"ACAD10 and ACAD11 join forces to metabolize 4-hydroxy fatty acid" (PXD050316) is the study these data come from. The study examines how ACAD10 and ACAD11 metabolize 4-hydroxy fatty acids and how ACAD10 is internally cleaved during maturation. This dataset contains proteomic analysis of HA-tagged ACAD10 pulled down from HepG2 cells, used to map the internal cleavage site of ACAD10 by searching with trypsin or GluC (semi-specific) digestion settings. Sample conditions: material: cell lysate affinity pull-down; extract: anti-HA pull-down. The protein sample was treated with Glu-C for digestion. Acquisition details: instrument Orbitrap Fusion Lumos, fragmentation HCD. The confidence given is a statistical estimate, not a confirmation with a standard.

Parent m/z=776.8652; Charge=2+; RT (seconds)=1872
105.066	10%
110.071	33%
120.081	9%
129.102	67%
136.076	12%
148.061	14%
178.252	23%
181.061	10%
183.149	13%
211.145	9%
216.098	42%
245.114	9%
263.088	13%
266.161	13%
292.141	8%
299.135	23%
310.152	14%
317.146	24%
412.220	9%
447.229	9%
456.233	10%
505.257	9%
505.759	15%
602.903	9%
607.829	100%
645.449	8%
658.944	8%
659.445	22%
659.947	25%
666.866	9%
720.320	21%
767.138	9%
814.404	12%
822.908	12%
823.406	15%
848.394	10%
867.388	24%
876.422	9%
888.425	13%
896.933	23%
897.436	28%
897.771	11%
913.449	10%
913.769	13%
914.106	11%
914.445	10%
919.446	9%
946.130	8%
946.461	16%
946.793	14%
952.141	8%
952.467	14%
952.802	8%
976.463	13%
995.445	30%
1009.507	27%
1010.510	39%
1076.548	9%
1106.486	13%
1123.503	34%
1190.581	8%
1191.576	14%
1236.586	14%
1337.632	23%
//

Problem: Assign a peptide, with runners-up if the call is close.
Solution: SQTLQQFSRDVDE (99%)

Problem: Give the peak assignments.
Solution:
ion	m/z
immonium F	120.081
y1	148.061
b2	216.098
y2	263.088
b3-H2O	299.135
b3	317.146
b4-H2O	412.220
y6	720.320
y7	867.388
y8	995.445
b9	1076.548
y9-NH3	1106.486
y9	1123.503
b10	1191.576
y10	1236.586
y11	1337.632

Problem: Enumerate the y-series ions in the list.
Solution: y1, y2, y6, y7, y8, y9, y10 and y11.

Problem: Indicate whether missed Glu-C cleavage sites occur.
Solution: None were missed.

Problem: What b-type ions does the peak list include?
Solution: b2, b3, b9 and b10.